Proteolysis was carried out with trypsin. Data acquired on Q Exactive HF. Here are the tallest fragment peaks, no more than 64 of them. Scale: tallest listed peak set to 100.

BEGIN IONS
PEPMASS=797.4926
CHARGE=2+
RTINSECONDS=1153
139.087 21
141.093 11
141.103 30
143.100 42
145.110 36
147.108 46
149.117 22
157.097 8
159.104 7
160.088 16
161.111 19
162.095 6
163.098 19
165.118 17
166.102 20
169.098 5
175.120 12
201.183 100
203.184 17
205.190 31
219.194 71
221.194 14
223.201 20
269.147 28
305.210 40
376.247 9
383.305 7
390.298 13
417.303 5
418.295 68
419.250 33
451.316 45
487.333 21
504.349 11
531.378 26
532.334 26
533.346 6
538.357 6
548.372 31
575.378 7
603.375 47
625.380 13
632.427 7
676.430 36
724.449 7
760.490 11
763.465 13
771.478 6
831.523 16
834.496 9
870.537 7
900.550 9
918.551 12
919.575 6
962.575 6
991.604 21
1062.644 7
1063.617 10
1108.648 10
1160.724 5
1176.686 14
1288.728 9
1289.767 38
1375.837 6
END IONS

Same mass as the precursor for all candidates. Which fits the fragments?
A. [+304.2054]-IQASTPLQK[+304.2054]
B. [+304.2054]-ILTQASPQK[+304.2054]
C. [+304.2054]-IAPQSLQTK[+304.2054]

Select B ([+304.2054]-ILTQASPQK[+304.2054]).

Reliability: near certain, 99%
Fragment matches:
cleaved tag	305.210
a1	390.298
b1	418.295
y1	451.316
b2	531.378
b3	632.427
y3	676.430
b4	760.490
y4	763.465
b5	831.523
y5	834.496
b6-H2O	900.550
b6	918.551
y8	1176.686